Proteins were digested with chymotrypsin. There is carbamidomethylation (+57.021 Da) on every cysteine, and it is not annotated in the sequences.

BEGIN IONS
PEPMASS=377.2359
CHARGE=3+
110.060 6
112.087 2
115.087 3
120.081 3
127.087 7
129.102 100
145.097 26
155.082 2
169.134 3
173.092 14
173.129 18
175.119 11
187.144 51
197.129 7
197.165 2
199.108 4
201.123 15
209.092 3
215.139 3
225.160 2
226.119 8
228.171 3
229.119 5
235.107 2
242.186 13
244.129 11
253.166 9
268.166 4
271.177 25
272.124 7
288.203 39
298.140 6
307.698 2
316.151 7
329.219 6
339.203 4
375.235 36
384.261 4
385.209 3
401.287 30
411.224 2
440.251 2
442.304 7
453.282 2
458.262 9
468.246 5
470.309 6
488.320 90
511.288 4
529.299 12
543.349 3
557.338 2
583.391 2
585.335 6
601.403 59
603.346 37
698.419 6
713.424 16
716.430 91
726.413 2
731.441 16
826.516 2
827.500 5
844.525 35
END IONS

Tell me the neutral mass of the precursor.
1128.686 Da, found by subtracting 1.00728 from the m/z and multiplying the difference by 3.

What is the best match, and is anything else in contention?
ATLKDISIRL (secure)

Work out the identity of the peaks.
- 288.203: y2+
- 401.287: y3+
- 488.320: y4+
- 601.403: y5+
- 716.430: y6+
- 844.525: y7+
- 173.092: b2+
- 529.299: b5+
- 271.177: y2-NH3+
- 384.261: y3-NH3+
- 470.309: y4-H2O+
- 583.391: y5-H2O+
- 698.419: y6-H2O+
- 826.516: y7-H2O+
- 827.500: y7-NH3+
- 155.082: b2-H2O+
- 268.166: b3-H2O+
- 511.288: b5-H2O+
- 145.097: a2+
- 173.129: int(IS-CO)
- 187.144: int(TL-CO)
- 197.129: int(TL-H2O)
- 201.123: int(IS)
- 215.139: int(TL)
- 229.119: int(DI)
- 242.186: int(LK)
- 244.129: int(KD)
- 298.140: int(DIS-H2O)
- 316.151: int(DIS)
- 458.262: int(TLKD)
- 112.087: immonium R-NH3